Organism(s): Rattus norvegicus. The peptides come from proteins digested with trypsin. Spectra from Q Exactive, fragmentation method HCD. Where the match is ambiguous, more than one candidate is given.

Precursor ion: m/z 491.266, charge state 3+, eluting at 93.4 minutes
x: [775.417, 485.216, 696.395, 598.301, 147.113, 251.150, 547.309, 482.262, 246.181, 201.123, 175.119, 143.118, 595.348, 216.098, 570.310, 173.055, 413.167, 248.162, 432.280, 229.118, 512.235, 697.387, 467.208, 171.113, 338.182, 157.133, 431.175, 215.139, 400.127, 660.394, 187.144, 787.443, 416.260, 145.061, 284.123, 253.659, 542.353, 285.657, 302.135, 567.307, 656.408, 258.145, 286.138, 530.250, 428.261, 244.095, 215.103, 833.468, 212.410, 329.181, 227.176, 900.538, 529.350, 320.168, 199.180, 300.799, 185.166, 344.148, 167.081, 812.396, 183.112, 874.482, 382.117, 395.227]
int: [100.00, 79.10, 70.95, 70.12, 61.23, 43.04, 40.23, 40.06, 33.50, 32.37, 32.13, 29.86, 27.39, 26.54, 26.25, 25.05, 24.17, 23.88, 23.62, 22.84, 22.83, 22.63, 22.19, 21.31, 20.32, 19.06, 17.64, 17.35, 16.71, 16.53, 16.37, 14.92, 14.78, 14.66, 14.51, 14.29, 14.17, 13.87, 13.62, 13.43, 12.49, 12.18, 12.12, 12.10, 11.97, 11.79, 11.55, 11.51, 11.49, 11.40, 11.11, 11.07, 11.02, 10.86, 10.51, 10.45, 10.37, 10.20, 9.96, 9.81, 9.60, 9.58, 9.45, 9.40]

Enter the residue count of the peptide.
Length: 13 residues.

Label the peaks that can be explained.
147.113 y1 +K | 246.181 y2 +V | 432.280 y4 +SV | 547.309 y5 +D | 660.394 y6 +L | 775.417 y7 +D | 874.482 y8 +V | 251.150 b2 +LH | 338.182 b3 +S | 485.216 b4 +M(ox) | 598.301 b5 +I | 812.396 b7 +VD | 320.168 b3-H2O | 467.208 b4-H2O | 570.310 a5 | 284.123 DSV-H2O internal | 302.135 DSV internal | 344.148 DLD internal | 431.175 DLDS internal

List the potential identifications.
1) LHSM(ox)IVDLDSVVK, probability 99%

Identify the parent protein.
MICOS complex subunit Mic60 (Immt, Q3KR86), residues 283 to 295.

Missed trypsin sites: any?
Count: 0.

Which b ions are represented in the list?
b2, b3, b4, b5 and b7.